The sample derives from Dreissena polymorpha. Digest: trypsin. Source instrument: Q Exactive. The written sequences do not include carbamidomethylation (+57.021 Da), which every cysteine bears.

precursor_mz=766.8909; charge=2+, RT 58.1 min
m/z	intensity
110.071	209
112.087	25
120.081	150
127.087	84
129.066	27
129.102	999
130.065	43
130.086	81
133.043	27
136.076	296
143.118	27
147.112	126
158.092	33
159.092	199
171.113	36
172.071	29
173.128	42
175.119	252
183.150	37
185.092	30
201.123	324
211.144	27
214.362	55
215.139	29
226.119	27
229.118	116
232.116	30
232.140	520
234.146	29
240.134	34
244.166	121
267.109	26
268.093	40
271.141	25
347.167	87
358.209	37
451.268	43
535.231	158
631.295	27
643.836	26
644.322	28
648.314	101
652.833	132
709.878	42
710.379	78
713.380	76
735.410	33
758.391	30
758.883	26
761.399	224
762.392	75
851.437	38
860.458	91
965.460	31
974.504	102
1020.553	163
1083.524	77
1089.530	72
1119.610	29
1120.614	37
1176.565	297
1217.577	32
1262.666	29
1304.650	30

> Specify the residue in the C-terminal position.
R, arginine.

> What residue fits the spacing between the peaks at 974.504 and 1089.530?
The gap equals 115.026 and corresponds to aspartate (D), which has a residue mass of 115.027.

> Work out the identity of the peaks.
m/z 112.087: imm(R-NH3)
m/z 143.118: internal-LG-CO
m/z 158.092: y1-NH3
m/z 171.113: internal-LG
m/z 175.119: y1
m/z 201.123: a2
m/z 229.118: b2
m/z 232.140: y2
m/z 347.167: y3
m/z 535.231: y5
m/z 631.295: y6-NH3
m/z 643.836: y12-H2O²⁺
m/z 644.322: y12-NH3²⁺
m/z 648.314: y6
m/z 652.833: y12²⁺
m/z 761.399: y7
m/z 860.458: y8
m/z 974.504: y9
m/z 1089.530: y10
m/z 1176.565: y11
m/z 1304.650: y12

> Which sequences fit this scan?
DIKSDNVLLGMN[Deamidated]GR
Reliability: confident, 99%
Other possibilities: nothing close